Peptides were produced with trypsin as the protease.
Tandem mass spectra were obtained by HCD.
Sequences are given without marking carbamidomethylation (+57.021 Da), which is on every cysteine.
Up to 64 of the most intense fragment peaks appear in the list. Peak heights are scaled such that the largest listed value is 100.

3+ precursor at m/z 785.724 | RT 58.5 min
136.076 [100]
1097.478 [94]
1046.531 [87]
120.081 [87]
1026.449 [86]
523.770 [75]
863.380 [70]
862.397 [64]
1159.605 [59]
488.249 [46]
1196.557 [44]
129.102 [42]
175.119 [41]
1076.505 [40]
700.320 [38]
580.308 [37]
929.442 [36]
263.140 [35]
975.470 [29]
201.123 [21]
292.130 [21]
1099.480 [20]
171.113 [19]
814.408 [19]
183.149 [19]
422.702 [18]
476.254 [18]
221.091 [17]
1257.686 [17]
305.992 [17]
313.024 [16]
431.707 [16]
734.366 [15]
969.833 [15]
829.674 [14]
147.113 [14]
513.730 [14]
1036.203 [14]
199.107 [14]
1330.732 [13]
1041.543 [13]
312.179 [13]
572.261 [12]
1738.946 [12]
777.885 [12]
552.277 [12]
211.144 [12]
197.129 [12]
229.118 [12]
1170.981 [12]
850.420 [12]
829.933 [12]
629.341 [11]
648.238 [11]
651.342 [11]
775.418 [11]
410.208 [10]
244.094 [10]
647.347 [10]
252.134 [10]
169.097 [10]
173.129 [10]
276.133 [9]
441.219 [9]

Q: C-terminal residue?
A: Arginine, written R.

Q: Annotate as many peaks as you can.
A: 120.081 immonium F, 136.076 immonium Y, 171.113 internal VA, 175.119 y1, 244.094 internal NE, 292.130 internal YQ, 312.179 y2, 422.702 b7-18^2, 431.707 b7^2, 441.219 y3, 488.249 b8^2, 513.730 y7^2, 523.770 b9^2, 572.261 y4, 580.308 b10^2, 700.320 y5, 862.397 b7, 863.380 y6, 975.470 b8, 1026.449 y7, 1046.531 b9, 1097.478 y8, 1159.605 b10, 1196.557 y9

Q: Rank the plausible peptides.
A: RNEFESVLALVAYYQMEHR 99%

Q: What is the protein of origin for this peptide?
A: NCK-interacting protein with SH3 domain (NCKIPSD, Q9NZQ3), residues 435 to 453.